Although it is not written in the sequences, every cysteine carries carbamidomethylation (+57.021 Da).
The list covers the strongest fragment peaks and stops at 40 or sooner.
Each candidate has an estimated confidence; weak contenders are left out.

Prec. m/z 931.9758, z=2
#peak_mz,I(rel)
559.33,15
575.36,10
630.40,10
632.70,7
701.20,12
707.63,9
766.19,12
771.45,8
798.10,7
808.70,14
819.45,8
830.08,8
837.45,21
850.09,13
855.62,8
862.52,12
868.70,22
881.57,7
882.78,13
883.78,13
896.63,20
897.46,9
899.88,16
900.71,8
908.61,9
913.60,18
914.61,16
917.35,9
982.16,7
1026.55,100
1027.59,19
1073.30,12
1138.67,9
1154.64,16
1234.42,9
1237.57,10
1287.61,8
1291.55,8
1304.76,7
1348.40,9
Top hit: VYSVM(ox)LQPLDAAGAQQR
Match confidence: 0.90
Modified residues: oxidation on M5
Explained intensity: 37%
Bonds covered: 4 of 16
Protein match: BURP domain-containing protein (KP509_10G058900, A0A8T2U2F0)
Position in protein: 321-337
Precursor neutral mass: 1861.937 Da
Order not shown by the fragments: V1-L6, P8-A11, G13-R17
Fragment ions: 559.33 is y5 | 630.40 is y6 | 819.45 is b7-H2O | 837.45 is b7 | 1026.55 is y10 | 1027.59 is y10 isotope | 1154.64 is y11 | 1287.61 is b12-NH3 | 1304.76 is b12

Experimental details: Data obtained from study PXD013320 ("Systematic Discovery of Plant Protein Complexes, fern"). The material is from Ceratopteris richardii. The peptides come from proteins digested with trypsin. Spectra were acquired on Orbitrap Fusion. Expect fragment mass errors of up to 0.5 m/z.